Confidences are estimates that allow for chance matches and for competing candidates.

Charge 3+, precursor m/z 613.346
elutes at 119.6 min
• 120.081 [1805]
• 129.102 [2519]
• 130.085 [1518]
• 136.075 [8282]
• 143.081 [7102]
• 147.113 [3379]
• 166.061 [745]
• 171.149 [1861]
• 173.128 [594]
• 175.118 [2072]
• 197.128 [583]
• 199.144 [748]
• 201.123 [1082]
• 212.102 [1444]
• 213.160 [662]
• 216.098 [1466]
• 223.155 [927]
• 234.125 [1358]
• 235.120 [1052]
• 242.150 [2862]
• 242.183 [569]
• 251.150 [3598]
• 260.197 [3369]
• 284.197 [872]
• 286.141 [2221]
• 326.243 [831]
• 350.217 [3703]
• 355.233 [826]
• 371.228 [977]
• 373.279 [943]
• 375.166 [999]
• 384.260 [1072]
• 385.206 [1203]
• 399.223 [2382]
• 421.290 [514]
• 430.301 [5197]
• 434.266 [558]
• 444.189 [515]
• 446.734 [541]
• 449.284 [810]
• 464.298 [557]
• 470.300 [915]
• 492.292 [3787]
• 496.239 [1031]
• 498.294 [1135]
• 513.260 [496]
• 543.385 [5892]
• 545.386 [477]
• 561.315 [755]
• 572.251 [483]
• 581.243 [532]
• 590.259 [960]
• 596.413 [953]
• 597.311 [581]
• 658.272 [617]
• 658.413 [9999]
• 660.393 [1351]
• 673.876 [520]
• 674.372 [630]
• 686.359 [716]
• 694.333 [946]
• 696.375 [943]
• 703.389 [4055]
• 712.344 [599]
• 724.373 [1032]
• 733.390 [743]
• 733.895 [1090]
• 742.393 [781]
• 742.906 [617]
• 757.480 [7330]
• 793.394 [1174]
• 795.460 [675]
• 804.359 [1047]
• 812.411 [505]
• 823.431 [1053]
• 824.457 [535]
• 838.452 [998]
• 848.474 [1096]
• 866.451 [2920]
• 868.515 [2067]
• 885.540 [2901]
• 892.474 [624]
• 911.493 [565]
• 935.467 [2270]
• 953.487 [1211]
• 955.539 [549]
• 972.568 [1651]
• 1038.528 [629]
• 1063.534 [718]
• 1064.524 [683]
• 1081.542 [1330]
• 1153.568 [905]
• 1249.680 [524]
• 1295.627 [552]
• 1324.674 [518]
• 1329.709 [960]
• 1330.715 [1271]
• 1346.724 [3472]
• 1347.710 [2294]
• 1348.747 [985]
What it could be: {"(carb)-VVLHPNYSQVDIGLIK": 0.85}
Modified residues: carbamylation on the N-terminus
Molecular formula: C84H136N22O24
Bonds covered: 15 of 15
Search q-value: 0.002
Observed mass: 1837.016 Da
Order taken from the database: none
Peak identities: y1-H2O = 129.102 | y1-NH3 = 130.085 | Imm-Y = 136.075 | b1 = 143.081 | y1 = 147.113 | int PN = 212.102 | int VL = 213.160 | int SQ = 216.098 | int LH-CO = 223.155 | int HP = 235.120 | b2 = 242.150 | int LH = 251.150 | y2 = 260.197 | int IGL = 284.197 | int DIG = 286.141 | int VLH = 350.217 | b3 = 355.233 | y3 = 373.279 | int PNY = 375.166 | int VDIG = 385.206 | int DIGL = 399.223 | y4 = 430.301 | y8-H2O++ = 434.266 | a4 = 464.298 | b4 = 492.292 | y5 = 543.385 | int PNYSQ = 590.259 | y6 = 658.413 | b6-NH3 = 686.359 | b6 = 703.389 | b13-H2O++ = 724.373 | y13++ = 742.393 | y7 = 757.480 | a7 = 838.452 | y15++ = 848.474 | b7 = 866.451 | y8-NH3 = 868.515 | y8 = 885.540 | b8-H2O = 935.467 | b8 = 953.487 | y9-NH3 = 955.539 | y9 = 972.568 | b9-H2O = 1063.534 | b9-NH3 = 1064.524 | b9 = 1081.542 | y11 = 1249.680 | b11 = 1295.627 | y12-NH3 = 1329.709 | y12-NH3 13C = 1330.715 | y12 = 1346.724

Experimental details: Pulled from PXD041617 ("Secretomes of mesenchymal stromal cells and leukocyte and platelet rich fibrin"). Origin (species): Homo sapiens. Sample conditions: material: L-PRF conditioned medium; extract: conditioned medium, 3 kDa ultrafiltration. Proteolysis: trypsin. MS2 spectra: HCD, acquired on LTQ Orbitrap Elite.